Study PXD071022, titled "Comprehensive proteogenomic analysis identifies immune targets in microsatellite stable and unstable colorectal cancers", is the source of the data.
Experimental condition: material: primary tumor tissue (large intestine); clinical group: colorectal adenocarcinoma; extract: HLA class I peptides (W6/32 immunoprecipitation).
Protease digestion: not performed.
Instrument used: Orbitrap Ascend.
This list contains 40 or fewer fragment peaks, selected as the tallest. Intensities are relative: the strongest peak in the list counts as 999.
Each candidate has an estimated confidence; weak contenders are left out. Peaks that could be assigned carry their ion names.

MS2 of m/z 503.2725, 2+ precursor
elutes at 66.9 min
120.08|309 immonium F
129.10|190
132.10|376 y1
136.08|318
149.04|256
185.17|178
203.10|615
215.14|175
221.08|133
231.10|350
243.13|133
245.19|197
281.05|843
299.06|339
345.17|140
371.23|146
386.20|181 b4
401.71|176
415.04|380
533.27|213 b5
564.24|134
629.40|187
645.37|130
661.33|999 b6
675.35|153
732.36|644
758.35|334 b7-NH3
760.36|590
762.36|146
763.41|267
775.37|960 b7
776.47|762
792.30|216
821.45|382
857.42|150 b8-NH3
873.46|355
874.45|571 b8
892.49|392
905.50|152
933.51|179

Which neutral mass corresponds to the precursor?
1004.530 Da [(m/z − 1.00728) × 2].

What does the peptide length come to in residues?
Length: 9 residues.

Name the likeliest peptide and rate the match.
KDAAFQNVL
Reliability: 99%
Alternative assignments: nothing close

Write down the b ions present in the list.
b4, b5, b6, b7 and b8.

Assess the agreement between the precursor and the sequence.
Taking 503.2718 as the calculated m/z, the error equals +1.3 ppm.